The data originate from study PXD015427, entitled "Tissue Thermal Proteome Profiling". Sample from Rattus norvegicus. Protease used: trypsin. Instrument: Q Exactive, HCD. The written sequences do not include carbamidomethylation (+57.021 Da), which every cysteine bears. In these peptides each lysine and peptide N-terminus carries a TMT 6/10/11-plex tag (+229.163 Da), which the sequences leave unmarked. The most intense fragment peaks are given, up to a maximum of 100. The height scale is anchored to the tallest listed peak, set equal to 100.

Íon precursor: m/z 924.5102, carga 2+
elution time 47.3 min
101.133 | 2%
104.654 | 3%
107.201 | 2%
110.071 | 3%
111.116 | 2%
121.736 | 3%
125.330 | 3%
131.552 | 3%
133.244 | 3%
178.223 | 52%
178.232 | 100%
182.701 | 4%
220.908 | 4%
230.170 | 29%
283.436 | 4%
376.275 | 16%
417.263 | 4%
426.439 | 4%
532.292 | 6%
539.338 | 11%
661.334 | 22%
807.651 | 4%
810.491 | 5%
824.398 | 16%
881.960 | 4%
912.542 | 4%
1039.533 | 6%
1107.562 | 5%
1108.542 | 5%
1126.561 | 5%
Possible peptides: {"GGTSEYITSLAYK": "near certain"}
PTMs: only the fixed ones | Taxon: Rattus norvegicus
Explained peaks: 230.170 = tag ion, 376.275 = y1, 417.263 = a3, 532.292 = b4, 539.338 = y2, 661.334 = b5, 810.491 = y5, 824.398 = b6